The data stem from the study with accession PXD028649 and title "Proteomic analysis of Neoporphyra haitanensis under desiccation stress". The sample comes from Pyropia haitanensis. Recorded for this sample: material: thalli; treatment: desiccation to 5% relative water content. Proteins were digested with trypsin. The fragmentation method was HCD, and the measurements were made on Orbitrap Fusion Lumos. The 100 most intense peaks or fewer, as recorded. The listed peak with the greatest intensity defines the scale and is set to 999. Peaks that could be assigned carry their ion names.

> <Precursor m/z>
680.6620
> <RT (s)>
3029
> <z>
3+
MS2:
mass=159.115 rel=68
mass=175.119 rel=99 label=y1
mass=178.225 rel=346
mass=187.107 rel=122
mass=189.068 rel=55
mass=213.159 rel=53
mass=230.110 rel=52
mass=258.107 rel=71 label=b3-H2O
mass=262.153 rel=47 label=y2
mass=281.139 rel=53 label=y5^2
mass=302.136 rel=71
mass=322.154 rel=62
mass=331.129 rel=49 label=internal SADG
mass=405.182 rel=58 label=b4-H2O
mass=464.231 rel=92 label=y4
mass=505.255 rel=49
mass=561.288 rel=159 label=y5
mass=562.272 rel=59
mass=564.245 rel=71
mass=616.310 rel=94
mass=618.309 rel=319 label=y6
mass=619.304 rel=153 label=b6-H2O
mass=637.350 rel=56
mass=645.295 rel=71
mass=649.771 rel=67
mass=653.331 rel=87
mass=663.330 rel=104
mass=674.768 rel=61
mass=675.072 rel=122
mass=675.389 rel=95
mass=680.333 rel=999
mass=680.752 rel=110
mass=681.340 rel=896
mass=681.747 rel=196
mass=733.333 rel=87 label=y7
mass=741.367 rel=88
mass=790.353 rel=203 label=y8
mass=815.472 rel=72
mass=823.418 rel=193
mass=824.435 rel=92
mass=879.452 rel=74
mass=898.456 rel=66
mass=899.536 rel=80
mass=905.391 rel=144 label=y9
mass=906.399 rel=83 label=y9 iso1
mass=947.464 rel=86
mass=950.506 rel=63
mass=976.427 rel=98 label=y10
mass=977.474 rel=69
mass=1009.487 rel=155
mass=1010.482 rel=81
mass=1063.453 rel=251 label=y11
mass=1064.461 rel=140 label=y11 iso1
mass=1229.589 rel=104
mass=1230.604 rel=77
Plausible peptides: {"SSTFITQLVSADGN[Deamidated]GPAMSR": "99%"}
PTMs: deamidation on N14; Formula: C85H138N24O32S; Calculated mass: 2038.9630 Da; Mass error: +0.6 ppm; Explained intensity: 29%; Protein: Uncharacterized protein (I4F81_005478, A0ACC3BZK3); Location: 648-667; Observed mass: 2038.964 Da